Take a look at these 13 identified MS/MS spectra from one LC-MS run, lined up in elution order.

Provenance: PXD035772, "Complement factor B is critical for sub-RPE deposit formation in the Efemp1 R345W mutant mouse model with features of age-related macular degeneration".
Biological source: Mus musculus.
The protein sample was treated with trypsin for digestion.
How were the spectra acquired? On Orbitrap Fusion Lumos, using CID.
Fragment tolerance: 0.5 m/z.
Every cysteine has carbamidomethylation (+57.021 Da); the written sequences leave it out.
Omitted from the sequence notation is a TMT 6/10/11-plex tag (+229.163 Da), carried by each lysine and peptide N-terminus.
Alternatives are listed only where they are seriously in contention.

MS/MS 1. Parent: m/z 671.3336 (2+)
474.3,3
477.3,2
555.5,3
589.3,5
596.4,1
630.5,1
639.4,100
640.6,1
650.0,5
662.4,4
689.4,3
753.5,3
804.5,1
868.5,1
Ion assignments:
ion	m/z
y2 +TK	477.3
y4 +M[Oxidation]E	753.5
b2 +ED	474.3
b3 +D	589.3
parent-H2O(2+)	662.4
Interpretation: EDDM[Oxidation]ETK [0.90]

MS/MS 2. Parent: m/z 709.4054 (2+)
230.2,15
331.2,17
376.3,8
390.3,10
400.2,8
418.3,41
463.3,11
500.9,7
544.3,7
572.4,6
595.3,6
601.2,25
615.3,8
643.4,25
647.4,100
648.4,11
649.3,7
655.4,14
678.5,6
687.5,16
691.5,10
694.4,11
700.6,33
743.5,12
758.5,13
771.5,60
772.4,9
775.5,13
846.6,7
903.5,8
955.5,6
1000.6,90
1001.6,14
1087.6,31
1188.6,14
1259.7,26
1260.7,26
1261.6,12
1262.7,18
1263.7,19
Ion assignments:
ion	m/z
y1 +K	376.3
y2 +S	463.3
y4 +PS	647.4
y5 +Q	775.5
y6 +A	846.6
y7 +G	903.5
y8 +P	1000.6
y8(2+)	500.9
y9 +S	1087.6
b1 +T	331.2
b2 +S	418.3
b4 +PG	572.4
b5 +A	643.4
b6 +Q	771.5
b8 +PS	955.5
y5-NH3	758.5
b2-H2O	400.2
a2	390.3
a5	615.3
a6	743.5
parent-H2O(2+)	700.6
y4 M+1	648.4
b6 M+1	772.4
y8 M+1	1001.6
Interpretation: TSPGAQPSSK [0.99]

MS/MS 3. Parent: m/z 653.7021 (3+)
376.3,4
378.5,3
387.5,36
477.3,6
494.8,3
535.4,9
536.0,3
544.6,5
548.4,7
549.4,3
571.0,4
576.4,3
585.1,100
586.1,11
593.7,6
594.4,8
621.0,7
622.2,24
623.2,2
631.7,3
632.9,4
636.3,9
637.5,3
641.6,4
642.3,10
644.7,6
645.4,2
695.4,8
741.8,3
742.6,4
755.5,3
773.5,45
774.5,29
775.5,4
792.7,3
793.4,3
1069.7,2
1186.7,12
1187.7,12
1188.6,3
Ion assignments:
ion	m/z
y1 +K	376.3
y2 +T	477.3
y3 +A	548.4
y5 +PQ	773.5
y5(2+)	387.5
b11	1186.7
b12(2+) +P	642.3
y5-H2O	755.5
b10-H2O(2+)	535.4
b11-H2O(2+)	585.1
y3 M+1	549.4
y5 M+1	774.5
Interpretation: GATQGPSTGTVPQATK [0.90]

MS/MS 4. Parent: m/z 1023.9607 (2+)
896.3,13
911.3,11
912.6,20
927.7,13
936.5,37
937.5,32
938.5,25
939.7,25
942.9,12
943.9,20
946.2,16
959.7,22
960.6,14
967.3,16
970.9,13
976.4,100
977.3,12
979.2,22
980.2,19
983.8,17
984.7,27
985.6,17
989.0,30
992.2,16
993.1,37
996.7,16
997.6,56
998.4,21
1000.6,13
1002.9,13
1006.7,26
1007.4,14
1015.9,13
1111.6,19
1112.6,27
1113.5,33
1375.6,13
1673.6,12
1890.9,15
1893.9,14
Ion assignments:
ion	m/z
y5	896.3
y6 +T	997.6
y7 +N	1111.6
b6	936.5
Interpretation: EGEEFDNTCCAEK [0.90]

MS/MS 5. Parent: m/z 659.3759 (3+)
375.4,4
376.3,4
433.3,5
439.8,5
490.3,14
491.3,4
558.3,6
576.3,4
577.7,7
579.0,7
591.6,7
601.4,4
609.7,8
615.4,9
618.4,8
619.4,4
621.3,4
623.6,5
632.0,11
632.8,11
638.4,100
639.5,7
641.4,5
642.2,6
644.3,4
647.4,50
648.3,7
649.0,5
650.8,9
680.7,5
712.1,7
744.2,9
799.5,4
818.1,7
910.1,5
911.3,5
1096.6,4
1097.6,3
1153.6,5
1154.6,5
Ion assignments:
ion	m/z
y1 +K	376.3
y2 +G	433.3
y3 +G	490.3
b4(2+)	375.4
b8(2+)	623.6
b10(2+) +LQ	744.2
y4-NH3	601.4
y3 M+1	491.3
Interpretation: RHLIEM[Oxidation]GYLQGGK [0.90]

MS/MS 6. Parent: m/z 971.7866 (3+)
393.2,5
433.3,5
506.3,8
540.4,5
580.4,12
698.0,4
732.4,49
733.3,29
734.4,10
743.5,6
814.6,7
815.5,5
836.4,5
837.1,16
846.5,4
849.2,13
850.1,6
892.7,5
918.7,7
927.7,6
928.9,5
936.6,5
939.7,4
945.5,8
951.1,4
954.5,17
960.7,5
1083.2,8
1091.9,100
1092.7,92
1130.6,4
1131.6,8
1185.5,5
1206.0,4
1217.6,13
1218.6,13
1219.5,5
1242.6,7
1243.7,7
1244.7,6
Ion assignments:
ion	m/z
y4	506.3
y6 +PE	732.4
y10	1185.5
y11 +G	1242.6
y16(2+)	849.2
y17(2+) +S	892.7
b9	1130.6
b10 +S	1217.6
b15(2+)	836.4
b20(2+)	1091.9
y6 M+1	733.3
y11 M+1	1243.7
Interpretation: DGEQSPSEASPSAQAGPENIPEPM[Oxidation]SR [0.90]

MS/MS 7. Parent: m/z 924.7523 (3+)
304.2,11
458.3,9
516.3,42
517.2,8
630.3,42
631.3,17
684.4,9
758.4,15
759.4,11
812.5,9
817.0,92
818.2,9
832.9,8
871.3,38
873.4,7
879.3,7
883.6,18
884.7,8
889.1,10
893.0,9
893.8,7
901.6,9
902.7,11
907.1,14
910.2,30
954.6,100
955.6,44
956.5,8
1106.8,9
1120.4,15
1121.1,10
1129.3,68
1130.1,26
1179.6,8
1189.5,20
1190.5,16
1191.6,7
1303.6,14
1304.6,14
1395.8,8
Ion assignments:
ion	m/z
y2 +ER	304.2
y4 +PD	516.3
y5 +N	630.3
y6 +Q	758.4
y9 +CCL	1191.6
y15(2+)	910.2
b2 +VE	458.3
b4 +PE	684.4
b5 +Q	812.5
b6 +A	883.6
b7 +A	954.6
b9 +PQ	1179.6
b11 +SE	1395.8
b18(2+)	1129.3
b14(2+) or y7	871.3
y4 M+1	517.2
y5 M+1	631.3
b6 M+1	884.7
b7 M+1	955.6
Interpretation: VEPEQAAPQSEADCCLQNPDER [0.99]

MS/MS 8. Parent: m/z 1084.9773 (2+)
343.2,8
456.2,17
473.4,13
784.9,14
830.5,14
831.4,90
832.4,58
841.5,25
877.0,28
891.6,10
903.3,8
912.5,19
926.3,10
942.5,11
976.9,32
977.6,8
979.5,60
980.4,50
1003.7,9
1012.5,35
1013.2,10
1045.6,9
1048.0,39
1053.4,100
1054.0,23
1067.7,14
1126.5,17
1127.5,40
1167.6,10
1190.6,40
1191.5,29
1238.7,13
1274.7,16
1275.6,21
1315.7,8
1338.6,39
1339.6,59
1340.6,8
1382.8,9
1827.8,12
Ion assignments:
ion	m/z
y3 +APR	343.2
y9	979.5
y12 +PM[Oxidation]D	1338.6
b5	831.4
b8 +PM[Oxidation]D	1190.6
b2-H2O	456.2
b5 M+1	832.4
b8 M+1	1191.5
Interpretation: DEELDPM[Oxidation]DPSSYSDAPR [0.90]

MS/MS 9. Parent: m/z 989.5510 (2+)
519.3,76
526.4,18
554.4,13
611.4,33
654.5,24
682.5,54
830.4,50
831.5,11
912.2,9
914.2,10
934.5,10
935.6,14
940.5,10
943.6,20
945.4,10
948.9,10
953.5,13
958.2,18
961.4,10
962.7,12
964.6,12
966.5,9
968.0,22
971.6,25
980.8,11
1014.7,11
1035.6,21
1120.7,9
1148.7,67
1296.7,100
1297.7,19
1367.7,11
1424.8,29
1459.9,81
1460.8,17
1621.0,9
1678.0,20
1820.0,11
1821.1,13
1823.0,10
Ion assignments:
ion	m/z
y5	519.3
y8 +PVD	830.4
y9 +L	943.6
y10 +A	1014.7
y13 +PGQ	1296.7
y14 +A	1367.7
y15 +G	1424.8
y17 +PV	1621.0
y18 +G	1678.0
b4	554.4
b5 +G	611.4
b6 +A	682.5
b9 +PGQ	964.6
b10 +A	1035.6
b11 +L	1148.7
b14 +PVD	1459.9
a4	526.4
a6	654.5
a11	1120.7
parent-H2O(2+)	980.8
y8 M+1	831.5
y13 M+1	1297.7
b14 M+1	1460.8
Interpretation: AGPVGAPGQALPVDSGSIR [0.99]

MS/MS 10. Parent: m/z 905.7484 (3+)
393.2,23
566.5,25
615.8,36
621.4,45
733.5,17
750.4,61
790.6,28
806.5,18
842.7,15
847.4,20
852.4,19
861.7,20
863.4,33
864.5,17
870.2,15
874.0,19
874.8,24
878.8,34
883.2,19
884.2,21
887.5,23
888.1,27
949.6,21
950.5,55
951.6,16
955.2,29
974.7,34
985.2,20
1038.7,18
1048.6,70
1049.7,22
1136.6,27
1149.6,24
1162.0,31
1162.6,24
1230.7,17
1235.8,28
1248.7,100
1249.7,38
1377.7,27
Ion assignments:
ion	m/z
y3 +M[Oxidation]AR	393.2
y5 +DL	621.4
y6 +E	750.4
y7 +L	863.4
y8 +S	950.5
y10 +GE	1136.6
y16(2+)	884.2
b5	733.5
b7 +SE	949.6
b8 +V	1048.6
b9 +T	1149.6
b10 +V	1248.7
b11 +E	1377.7
b13(2+) +DS	790.6
b20(2+)	1162.0
b21(2+) +M[Oxidation]	1235.8
b10-H2O	1230.7
b17-H2O(2+)	974.7
y7 M+1	864.5
y8 M+1	951.6
b8 M+1	1049.7
b10 M+1	1249.7
Interpretation: TEDSASEVTVEDSGESLEDLM[Oxidation]AR [0.99]

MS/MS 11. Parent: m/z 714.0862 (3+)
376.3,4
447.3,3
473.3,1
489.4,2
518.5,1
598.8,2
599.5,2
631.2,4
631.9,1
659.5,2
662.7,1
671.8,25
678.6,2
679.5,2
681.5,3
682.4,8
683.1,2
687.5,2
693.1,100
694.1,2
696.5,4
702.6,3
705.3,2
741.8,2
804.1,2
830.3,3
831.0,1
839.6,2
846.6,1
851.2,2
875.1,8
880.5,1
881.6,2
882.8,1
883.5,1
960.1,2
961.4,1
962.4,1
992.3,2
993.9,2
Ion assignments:
ion	m/z
y1 +K	376.3
y4 +PSV	659.5
y7(2+) +PM[Oxidation]K	631.2
y8(2+) +I	687.5
b9(2+)	741.8
Interpretation: M[Oxidation]VSGFIPM[Oxidation]KPSVK [0.90]

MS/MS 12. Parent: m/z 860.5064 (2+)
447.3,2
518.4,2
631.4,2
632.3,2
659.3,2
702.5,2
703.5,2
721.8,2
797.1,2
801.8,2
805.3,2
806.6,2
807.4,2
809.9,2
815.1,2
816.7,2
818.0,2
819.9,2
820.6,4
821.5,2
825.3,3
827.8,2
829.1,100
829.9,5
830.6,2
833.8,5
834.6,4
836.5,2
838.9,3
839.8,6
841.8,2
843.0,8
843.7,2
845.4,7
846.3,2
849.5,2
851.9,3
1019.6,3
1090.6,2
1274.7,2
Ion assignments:
ion	m/z
y2 +AK	447.3
y3 +A	518.4
y5 +AL	702.5
Interpretation: DTNVM[Oxidation]LVALAAK [0.90]

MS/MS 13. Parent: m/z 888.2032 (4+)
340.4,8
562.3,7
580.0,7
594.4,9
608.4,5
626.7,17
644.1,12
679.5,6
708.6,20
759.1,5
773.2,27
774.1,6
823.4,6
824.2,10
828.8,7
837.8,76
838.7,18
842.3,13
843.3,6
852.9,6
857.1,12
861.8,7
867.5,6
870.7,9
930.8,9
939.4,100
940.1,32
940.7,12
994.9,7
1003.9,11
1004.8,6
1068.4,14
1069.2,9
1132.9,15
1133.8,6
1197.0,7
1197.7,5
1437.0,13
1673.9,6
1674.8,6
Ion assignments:
ion	m/z
y5	679.5
y5(2+)	340.4
y15(2+)	842.3
y17(2+) +PP	939.4
y17(3+)	626.7
y18(2+) +E	1003.9
y19(2+) +E	1068.4
y20(2+) +E	1132.9
y22(2+) +GA	1197.0
b13(2+)	608.4
b14(2+) +A	644.1
b15(2+) +E	708.6
b17 +EE	1673.9
b17(2+)	837.8
b13-H2O	1197.7
b16(2+) or y21-H2O(3+)	773.2
b17 M+1	1674.8
Interpretation: RGGGGSGGGGTQGAEEEPPPPLQAVLVADSFNRR [0.90]